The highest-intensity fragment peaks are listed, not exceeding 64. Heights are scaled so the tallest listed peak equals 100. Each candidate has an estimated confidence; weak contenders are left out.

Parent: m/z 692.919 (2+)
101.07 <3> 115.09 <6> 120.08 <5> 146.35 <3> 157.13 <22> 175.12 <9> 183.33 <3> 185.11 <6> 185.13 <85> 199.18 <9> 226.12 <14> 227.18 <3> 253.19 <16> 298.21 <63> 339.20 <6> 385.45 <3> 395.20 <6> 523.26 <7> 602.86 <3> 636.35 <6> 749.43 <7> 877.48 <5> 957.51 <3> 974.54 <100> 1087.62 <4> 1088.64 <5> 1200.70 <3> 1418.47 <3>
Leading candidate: LALLPQLLQGYR (confidence 99%)
Modifications: none
Elemental formula: C65H109N17O16
Backbone bonds with an ion: 9 of 11
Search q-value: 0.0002
Species: Cupriavidus necator
Order taken from the database: L1-A2, G10-Y11
Annotation: y1 = 175.12, y3 = 395.20, y4 = 523.26, y5 = 636.35, y6 = 749.43, y7 = 877.48, y8 = 974.54, y9 = 1087.62, y10 = 1200.70, b2 = 185.13, b3 = 298.21, y8-17 = 957.51, a2 = 157.13, int(LL-28) = 199.18, int(PQ) = 226.12, int(LL) = 227.18, int(LPQ) = 339.20, immonium Q = 101.07

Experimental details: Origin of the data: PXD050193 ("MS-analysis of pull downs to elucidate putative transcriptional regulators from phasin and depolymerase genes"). The specimen is from Cupriavidus necator H16. Conditions of this sample: strain: Re2058/pCB113 (derived from H16); material: promoter pull-down eluate from crude protein extract; medium: mineral salts medium with canola oil and urea; treatment: promoter DNA pull-down. Proteins were cut into peptides with trypsin. The mass spectrometer used for acquisition was Q Exactive HF. Fragment peaks have been charge-reduced to 1+ wherever their charge could be determined.